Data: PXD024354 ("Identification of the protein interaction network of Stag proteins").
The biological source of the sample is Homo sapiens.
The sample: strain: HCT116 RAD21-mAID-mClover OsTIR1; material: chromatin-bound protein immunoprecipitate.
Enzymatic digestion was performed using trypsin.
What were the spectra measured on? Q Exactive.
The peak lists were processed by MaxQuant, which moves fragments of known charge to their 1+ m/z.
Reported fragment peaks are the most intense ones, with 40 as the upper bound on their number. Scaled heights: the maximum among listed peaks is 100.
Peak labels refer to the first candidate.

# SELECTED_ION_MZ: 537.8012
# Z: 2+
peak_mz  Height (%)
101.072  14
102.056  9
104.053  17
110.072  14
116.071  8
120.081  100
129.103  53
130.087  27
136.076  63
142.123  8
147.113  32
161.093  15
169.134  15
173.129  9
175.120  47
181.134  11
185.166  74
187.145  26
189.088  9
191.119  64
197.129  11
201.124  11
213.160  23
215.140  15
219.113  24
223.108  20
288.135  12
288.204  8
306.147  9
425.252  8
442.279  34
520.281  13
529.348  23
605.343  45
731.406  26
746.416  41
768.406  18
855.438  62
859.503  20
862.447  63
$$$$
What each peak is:
* 175.12 = y1 +R
* 288.20 = y2 +I
* 529.35 = y4 +LQ
* 731.41 = y6 +SD
* 862.45 = y7 +M
* 213.16 = b2 +VI
* 185.17 = a2
* 101.07 = immonium Q
* 104.05 = immonium M
Best candidate: VIMSDLQIR [high]
PTMs: none | Chemical formula: C46H83N13O14S | Calculated mass: 1073.5903 Da | Share of listed intensity explained: 27% | Protein: Bromodomain adjacent to zinc finger domain protein 2A (BAZ2A, Q9UIF9) | Location: 1528-1536 | Taxon: Homo sapiens | Order taken from the database: V1-I2, S4-D5, L6-Q7